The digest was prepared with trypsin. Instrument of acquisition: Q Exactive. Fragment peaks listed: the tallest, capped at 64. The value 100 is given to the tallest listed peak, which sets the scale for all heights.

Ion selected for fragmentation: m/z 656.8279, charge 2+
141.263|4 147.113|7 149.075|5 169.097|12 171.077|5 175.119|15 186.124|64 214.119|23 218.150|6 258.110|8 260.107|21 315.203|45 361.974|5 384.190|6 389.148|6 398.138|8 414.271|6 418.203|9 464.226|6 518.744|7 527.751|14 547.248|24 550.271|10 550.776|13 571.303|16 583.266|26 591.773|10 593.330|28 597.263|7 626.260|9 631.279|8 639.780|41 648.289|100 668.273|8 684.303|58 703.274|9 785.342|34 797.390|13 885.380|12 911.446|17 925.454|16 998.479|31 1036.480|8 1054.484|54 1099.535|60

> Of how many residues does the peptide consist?
13 residues long.

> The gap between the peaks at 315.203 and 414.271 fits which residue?
The peaks are 99.068 apart, matching valine (V) with residue mass 99.068.

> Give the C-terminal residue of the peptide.
K (lysine).

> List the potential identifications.
NVTSGESSHVPAK
Probability: 0.99
Could also be: none

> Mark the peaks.
147.113 = y1 | 186.124 = a2 | 214.119 = b2 | 218.150 = y2 | 315.203 = y3 | 384.190 = b4-18 | 414.271 = y4 | 550.271 = y11^2 | 550.776 = y11^2 13C | 911.446 = y9 | 998.479 = y10 | 1099.535 = y11
Likely co-fragmented peptide: MQEQLHENER, 2+, precursor 657.30. Ions: 175.119 = y1 | 260.107 = b2 | 389.148 = b3 | 418.203 = y3 | 547.248 = y4 | 684.303 = y5 | 797.390 = y6 | 925.454 = y7 | 1054.484 = y8